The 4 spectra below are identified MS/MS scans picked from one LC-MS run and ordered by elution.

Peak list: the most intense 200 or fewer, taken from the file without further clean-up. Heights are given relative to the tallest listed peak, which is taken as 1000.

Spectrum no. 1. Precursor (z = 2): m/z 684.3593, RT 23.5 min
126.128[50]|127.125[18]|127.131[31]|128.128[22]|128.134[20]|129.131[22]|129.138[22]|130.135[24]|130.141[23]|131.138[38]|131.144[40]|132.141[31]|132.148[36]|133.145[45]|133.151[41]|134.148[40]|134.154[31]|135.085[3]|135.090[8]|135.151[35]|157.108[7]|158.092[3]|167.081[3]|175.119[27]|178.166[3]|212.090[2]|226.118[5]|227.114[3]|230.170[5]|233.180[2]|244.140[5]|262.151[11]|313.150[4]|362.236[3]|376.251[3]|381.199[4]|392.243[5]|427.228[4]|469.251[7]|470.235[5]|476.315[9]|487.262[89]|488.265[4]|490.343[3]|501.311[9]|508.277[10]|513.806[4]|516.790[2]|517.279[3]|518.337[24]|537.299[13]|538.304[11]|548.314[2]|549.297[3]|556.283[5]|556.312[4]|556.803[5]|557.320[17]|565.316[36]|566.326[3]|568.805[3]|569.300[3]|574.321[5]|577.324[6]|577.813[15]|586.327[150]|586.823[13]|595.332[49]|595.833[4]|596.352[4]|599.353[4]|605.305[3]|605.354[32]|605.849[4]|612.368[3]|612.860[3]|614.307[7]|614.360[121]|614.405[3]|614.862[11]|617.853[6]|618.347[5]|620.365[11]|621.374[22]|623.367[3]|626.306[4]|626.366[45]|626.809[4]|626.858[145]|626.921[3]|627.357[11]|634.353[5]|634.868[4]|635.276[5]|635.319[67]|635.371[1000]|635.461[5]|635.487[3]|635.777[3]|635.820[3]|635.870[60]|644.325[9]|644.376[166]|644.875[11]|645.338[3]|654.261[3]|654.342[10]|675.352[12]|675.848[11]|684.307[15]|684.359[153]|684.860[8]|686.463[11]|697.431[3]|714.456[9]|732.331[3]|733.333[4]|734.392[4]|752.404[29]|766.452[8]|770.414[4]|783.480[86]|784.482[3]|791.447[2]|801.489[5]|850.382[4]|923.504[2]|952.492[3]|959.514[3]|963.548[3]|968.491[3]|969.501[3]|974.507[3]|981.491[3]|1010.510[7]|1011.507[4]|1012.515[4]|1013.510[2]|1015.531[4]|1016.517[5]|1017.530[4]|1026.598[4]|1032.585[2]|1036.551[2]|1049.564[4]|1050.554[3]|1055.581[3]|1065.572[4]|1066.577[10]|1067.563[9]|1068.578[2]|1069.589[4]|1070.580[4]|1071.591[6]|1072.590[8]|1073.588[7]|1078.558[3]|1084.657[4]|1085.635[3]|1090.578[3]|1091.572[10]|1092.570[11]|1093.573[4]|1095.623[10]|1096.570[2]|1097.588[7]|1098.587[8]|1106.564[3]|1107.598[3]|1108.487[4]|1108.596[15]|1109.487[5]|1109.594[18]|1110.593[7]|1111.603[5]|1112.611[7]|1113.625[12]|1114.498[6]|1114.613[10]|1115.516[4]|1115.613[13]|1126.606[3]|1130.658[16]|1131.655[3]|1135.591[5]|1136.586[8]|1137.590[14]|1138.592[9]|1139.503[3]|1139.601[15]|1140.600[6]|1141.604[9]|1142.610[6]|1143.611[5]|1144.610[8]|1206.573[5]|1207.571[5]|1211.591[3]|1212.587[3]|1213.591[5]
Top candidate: (+304.21)-GRPVS(+79.97)PQSR, 0.99
Modified residues: a TMTpro tag on the N-terminus and phosphorylation on S5; Precursor mass error: -0.2 ppm; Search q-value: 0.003; Organism: Homo sapiens
Peak assignments: 175.119 is y1, 262.151 is y2, 487.262 is y4, 654.261 is y5, 850.382 is y7, 362.236 is b1, 518.337 is b2, 714.456 is b4, 1106.564 is b7, 157.108 is y1-H2O, 158.092 is y1-NH3, 244.140 is y2-H2O, 469.251 is y4-H2O, 470.235 is y4-NH3, 556.283 is y5-H3PO4, 752.404 is y7-H3PO4, 501.311 is b2-NH3, 697.431 is b4-NH3, 783.480 is b5-H3PO4, 392.243 is b5-H3PO4 2+, 1095.623 is b8-H3PO4, 548.314 is b8-H3PO4 2+, 490.343 is a2, 686.463 is a4, 635.371 is parent-H3PO4 2+, 675.352 is parent-H2O 2+, 684.359 is parent 2+, 226.118 is int(PQ), 313.150 is int(PQS), 126.128 is tag reporter, 127.125 is tag reporter, 127.131 is tag reporter, 128.128 is tag reporter, 128.134 is tag reporter, 129.131 is tag reporter, 129.138 is tag reporter, 130.135 is tag reporter, 130.141 is tag reporter, 131.138 is tag reporter, 131.144 is tag reporter, 132.141 is tag reporter, 132.148 is tag reporter, 133.145 is tag reporter, 133.151 is tag reporter, 134.148 is tag reporter, 134.154 is tag reporter, 135.151 is tag reporter, 488.265 is y4 isotope, 675.848 is parent-H2O 2+ isotope, 684.860 is parent 2+ isotope, 784.482 is b5-H3PO4 isotope

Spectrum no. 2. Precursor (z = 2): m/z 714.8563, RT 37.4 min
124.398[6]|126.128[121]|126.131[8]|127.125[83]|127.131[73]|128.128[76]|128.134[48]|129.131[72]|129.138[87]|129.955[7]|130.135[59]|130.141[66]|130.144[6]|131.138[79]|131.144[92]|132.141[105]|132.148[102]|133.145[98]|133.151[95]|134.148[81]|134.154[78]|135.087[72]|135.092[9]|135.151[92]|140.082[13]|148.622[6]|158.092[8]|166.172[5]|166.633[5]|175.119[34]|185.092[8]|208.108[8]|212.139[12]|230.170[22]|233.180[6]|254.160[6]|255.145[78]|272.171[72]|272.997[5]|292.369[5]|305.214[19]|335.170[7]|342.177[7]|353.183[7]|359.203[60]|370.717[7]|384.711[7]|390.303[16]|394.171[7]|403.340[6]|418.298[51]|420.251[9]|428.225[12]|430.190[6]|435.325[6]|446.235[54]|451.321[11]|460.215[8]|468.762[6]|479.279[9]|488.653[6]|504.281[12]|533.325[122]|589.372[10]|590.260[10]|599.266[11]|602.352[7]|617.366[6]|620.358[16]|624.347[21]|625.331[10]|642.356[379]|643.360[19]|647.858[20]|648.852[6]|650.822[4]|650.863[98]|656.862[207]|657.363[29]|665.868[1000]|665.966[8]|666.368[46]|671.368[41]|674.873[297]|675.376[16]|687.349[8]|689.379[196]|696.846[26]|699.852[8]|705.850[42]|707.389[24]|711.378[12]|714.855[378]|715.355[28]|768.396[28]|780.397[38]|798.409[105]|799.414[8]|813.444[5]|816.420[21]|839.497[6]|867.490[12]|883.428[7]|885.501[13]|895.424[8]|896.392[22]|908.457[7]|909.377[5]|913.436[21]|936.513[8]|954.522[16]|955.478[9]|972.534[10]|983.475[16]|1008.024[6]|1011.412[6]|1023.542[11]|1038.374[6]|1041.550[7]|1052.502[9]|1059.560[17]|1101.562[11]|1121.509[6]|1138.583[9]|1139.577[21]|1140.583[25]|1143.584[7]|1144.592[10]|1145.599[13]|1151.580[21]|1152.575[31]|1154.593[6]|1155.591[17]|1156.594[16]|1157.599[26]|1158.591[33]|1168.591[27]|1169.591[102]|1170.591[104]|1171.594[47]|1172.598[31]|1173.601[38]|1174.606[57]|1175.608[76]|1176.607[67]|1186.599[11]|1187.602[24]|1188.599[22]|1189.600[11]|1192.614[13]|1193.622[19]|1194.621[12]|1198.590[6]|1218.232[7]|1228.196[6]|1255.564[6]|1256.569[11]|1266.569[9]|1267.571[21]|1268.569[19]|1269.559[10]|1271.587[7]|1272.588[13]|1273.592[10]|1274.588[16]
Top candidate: (+304.21)-LDSS(+79.97)PVSSPR, 0.99
Modified residues: a TMTpro tag on the N-terminus and phosphorylation on S4; Precursor mass error: -0.1 ppm; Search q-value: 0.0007; Organism: Homo sapiens
Peak assignments: 175.119 is y1, 272.171 is y2, 359.203 is y3, 446.235 is y4, 642.356 is y6, 896.392 is y8, 1011.412 is y9, 418.298 is b1, 533.325 is b2, 620.358 is b3, 983.475 is b6, 158.092 is y1-NH3, 254.160 is y2-H2O, 255.145 is y2-NH3, 342.177 is y3-NH3, 428.225 is y4-H2O, 624.347 is y6-H2O, 625.331 is y6-NH3, 711.378 is y7-H3PO4, 798.409 is y8-H3PO4, 913.436 is y9-H3PO4, 602.352 is b3-H2O, 689.379 is b4-H3PO4, 885.501 is b6-H3PO4, 972.534 is b7-H3PO4, 1052.502 is b7-H2O, 1059.560 is b8-H3PO4, 390.303 is a1, 955.478 is a6, 665.868 is parent-H3PO4 2+, 705.850 is parent-H2O 2+, 714.855 is parent 2+, 185.092 is int(SP), 305.214 is whole tag, 126.128 is tag reporter, 126.131 is tag reporter, 127.125 is tag reporter, 127.131 is tag reporter, 128.128 is tag reporter, 128.134 is tag reporter, 129.131 is tag reporter, 129.138 is tag reporter, 130.135 is tag reporter, 130.141 is tag reporter, 130.144 is tag reporter, 131.138 is tag reporter, 131.144 is tag reporter, 132.141 is tag reporter, 132.148 is tag reporter, 133.145 is tag reporter, 133.151 is tag reporter, 134.148 is tag reporter, 134.154 is tag reporter, 135.151 is tag reporter, 643.360 is y6 isotope, 666.368 is parent-H3PO4 2+ isotope, 715.355 is parent 2+ isotope, 799.414 is y8-H3PO4 isotope

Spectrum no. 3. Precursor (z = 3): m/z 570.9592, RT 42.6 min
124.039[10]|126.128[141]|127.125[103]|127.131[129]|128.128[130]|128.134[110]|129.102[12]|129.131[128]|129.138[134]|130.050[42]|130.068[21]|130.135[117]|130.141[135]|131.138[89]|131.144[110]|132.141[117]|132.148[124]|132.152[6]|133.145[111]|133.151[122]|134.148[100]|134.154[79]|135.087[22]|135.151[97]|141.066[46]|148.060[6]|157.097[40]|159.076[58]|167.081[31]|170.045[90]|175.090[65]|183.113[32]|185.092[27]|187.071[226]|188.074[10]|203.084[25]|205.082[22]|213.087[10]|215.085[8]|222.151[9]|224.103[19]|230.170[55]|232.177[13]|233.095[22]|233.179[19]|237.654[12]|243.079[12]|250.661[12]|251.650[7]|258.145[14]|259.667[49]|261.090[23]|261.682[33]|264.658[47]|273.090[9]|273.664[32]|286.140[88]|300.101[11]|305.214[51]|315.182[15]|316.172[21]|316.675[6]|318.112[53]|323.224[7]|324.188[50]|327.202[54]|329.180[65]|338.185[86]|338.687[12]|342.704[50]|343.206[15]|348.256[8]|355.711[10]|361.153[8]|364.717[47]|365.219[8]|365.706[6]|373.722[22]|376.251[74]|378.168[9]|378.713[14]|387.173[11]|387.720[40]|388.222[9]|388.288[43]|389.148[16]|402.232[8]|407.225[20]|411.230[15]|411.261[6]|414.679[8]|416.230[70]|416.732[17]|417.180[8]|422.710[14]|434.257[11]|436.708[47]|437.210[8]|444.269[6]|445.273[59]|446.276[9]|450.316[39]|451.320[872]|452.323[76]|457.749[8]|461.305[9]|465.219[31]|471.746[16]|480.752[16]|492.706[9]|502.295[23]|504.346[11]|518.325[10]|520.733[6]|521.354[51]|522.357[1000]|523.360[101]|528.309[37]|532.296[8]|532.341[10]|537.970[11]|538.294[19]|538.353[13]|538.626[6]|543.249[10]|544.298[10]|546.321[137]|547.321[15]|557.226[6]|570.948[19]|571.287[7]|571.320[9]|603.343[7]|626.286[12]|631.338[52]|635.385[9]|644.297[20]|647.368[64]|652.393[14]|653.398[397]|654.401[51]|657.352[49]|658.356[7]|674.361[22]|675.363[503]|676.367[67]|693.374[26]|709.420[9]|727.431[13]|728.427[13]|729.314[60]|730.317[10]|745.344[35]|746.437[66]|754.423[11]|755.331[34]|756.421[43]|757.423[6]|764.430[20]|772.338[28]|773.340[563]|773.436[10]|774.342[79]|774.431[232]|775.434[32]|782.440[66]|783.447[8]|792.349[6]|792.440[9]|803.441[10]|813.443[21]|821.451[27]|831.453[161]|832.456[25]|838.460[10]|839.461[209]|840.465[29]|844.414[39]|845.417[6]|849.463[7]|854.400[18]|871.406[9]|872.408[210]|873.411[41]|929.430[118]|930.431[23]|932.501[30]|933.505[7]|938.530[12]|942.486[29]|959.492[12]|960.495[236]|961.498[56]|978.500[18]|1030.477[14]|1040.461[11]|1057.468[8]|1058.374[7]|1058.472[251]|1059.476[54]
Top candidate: (+304.21)-AS(+79.97)TEVGEMAK(+304.21), 0.98
Modified residues: a TMTpro tag on the N-terminus, phosphorylation on S2 and a TMTpro tag on K10; Precursor mass error: +0.1 ppm; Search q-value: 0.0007; Organism: Homo sapiens
Peak assignments: 451.320 is y1, 522.357 is y2, 261.682 is y2 2+, 653.398 is y3, 327.202 is y3 2+, 782.440 is y4, 839.461 is y5, 938.530 is y6, 376.251 is b1, 543.249 is b2, 644.297 is b3, 773.340 is b4, 872.408 is b5, 929.430 is b6, 1058.472 is b7, 504.346 is y2-H2O, 635.385 is y3-H2O, 764.430 is y4-H2O, 821.451 is y5-H2O, 411.230 is y5-H2O 2+, 445.273 is b2-H3PO4, 546.321 is b3-H3PO4, 626.286 is b3-H2O, 675.363 is b4-H3PO4, 755.331 is b4-H2O, 774.431 is b5-H3PO4, 854.400 is b5-H2O, 831.453 is b6-H3PO4, 960.495 is b7-H3PO4, 1040.461 is b7-H2O, 348.256 is a1, 745.344 is a4, 844.414 is a5, 1030.477 is a7, 129.102 is int(VG-CO), 157.097 is int(VG), 159.076 is int(GE-CO), 175.090 is int(MA-CO), 187.071 is int(GE), 203.084 is int(MA), 233.095 is int(EM-CO), 243.079 is int(EM-H2O), 261.090 is int(EM), 286.140 is int(EVG), 300.101 is int(GEM-H2O), 318.112 is int(GEM), 389.148 is int(GEMA), 417.180 is int(VGEM), 305.214 is whole tag, 126.128 is tag reporter, 127.125 is tag reporter, 127.131 is tag reporter, 128.128 is tag reporter, 128.134 is tag reporter, 129.131 is tag reporter, 129.138 is tag reporter, 130.135 is tag reporter, 130.141 is tag reporter, 131.138 is tag reporter, 131.144 is tag reporter, 132.141 is tag reporter, 132.148 is tag reporter, 132.152 is tag reporter, 133.145 is tag reporter, 133.151 is tag reporter, 134.148 is tag reporter, 134.154 is tag reporter, 135.151 is tag reporter, 188.074 is int(GE) isotope, 446.276 is b2-H3PO4 isotope, 452.323 is y1 isotope, 523.360 is y2 isotope, 547.321 is b3-H3PO4 isotope, 654.401 is y3 isotope, 676.367 is b4-H3PO4 isotope, 774.342 is b4 isotope, 775.434 is b5-H3PO4 isotope, 783.447 is y4 isotope, 832.456 is b6-H3PO4 isotope, 840.465 is y5 isotope, 845.417 is a5 isotope, 873.411 is b5 isotope, 930.431 is b6 isotope, 961.498 is b7-H3PO4 isotope, 1059.476 is b7 isotope

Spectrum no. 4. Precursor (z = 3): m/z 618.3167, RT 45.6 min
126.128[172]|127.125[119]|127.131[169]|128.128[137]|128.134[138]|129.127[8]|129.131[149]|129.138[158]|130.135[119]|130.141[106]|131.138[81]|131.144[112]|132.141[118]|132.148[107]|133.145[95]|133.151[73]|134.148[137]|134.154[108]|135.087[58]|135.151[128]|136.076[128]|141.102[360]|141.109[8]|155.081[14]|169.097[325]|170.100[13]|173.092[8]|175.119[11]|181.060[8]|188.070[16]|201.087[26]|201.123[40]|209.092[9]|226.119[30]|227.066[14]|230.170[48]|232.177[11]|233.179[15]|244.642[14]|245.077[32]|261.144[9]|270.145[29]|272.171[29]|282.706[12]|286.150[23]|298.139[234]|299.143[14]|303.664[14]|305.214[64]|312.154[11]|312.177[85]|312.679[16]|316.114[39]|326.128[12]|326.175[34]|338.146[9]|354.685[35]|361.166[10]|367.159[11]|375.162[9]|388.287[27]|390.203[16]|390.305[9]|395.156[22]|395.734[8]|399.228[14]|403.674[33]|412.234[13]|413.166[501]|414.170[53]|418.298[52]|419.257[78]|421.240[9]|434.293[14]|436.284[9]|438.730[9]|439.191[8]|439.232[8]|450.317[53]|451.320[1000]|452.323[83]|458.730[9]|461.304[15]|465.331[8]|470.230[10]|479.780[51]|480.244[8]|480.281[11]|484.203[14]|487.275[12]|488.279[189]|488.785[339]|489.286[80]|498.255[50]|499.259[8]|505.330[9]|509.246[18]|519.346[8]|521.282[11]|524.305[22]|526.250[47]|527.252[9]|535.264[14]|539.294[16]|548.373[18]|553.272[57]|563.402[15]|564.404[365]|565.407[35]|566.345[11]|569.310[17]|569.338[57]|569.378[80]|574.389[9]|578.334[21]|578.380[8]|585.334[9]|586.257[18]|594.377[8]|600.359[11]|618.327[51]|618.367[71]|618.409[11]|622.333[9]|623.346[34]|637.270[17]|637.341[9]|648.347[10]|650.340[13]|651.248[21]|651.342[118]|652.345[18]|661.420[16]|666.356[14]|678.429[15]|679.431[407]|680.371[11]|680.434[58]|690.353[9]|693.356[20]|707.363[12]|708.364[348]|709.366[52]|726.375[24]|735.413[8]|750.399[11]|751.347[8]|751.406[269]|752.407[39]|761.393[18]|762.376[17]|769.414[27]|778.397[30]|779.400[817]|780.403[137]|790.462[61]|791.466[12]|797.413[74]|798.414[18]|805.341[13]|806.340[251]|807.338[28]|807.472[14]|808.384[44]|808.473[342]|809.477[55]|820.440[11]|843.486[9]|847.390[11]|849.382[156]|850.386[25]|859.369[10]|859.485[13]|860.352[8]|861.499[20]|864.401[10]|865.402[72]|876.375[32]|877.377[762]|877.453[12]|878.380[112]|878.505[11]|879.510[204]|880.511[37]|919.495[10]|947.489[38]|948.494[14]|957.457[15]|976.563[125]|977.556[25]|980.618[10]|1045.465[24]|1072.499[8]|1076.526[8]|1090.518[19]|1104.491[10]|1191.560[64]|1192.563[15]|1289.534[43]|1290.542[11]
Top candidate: (+304.21)-NS(+79.97)YGAPAEDIK(+304.21), 0.99
Modified residues: a TMTpro tag on the N-terminus, phosphorylation on S2 and a TMTpro tag on K11; Precursor mass error: +1.0 ppm; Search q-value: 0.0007; Organism: Homo sapiens
Peak assignments: 451.320 is y1, 564.404 is y2, 282.706 is y2 2+, 679.431 is y3, 808.473 is y4, 879.510 is y5, 976.563 is y6, 488.785 is y6 2+, 524.305 is y7 2+, 419.257 is b1, 586.257 is b2, 806.340 is b4, 877.377 is b5, 1045.465 is b7, 1289.534 is b9, 434.293 is y1-NH3, 661.420 is y3-H2O, 790.462 is y4-H2O, 395.734 is y4-H2O 2+, 861.499 is y5-H2O, 479.780 is y6-H2O 2+, 488.279 is b2-H3PO4, 651.342 is b3-H3PO4, 708.364 is b4-H3PO4, 779.400 is b5-H3PO4, 859.369 is b5-H2O, 860.352 is b5-NH3, 947.489 is b7-H3PO4, 1076.526 is b8-H3PO4, 1191.560 is b9-H3PO4, 849.382 is a5, 141.102 is int(AP-CO), 169.097 is int(AP), 173.092 is int(AE-CO), 201.087 is int(AE), 226.119 is int(GAP), 227.066 is int(ED-H2O), 245.077 is int(ED), 298.139 is int(PAE), 316.114 is int(AED), 413.166 is int(PAED), 526.250 is int(PAEDI), 136.076 is immonium Y, 305.214 is whole tag, 126.128 is tag reporter, 127.125 is tag reporter, 127.131 is tag reporter, 128.128 is tag reporter, 128.134 is tag reporter, 129.127 is tag reporter, 129.131 is tag reporter, 129.138 is tag reporter, 130.135 is tag reporter, 130.141 is tag reporter, 131.138 is tag reporter, 131.144 is tag reporter, 132.141 is tag reporter, 132.148 is tag reporter, 133.145 is tag reporter, 133.151 is tag reporter, 134.148 is tag reporter, 134.154 is tag reporter, 135.151 is tag reporter, 170.100 is int(AP) isotope, 299.143 is int(PAE) isotope, 414.170 is int(PAED) isotope, 452.323 is y1 isotope, 480.281 is y6-H2O 2+ isotope, 489.286 is y6 2+ isotope, 527.252 is int(PAEDI) isotope, 565.407 is y2 isotope, 652.345 is b3-H3PO4 isotope, 680.434 is y3 isotope, 709.366 is b4-H3PO4 isotope, 780.403 is b5-H3PO4 isotope, 791.466 is y4-H2O isotope, 807.338 is b4 isotope, 809.477 is y4 isotope, 850.386 is a5 isotope, 878.380 is b5 isotope, 880.511 is y5 isotope, 948.494 is b7-H3PO4 isotope, 1192.563 is b9-H3PO4 isotope, 1290.542 is b9 isotope

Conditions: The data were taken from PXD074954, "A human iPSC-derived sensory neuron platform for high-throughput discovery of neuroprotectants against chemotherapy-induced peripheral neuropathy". The sample derives from Homo sapiens. Sample details: run type: fraction series; extract: Fe-NTA phosphopeptide enrichment; fraction: 11. Protease: trypsin. Fragment spectra were generated by HCD and measured on Orbitrap Ascend.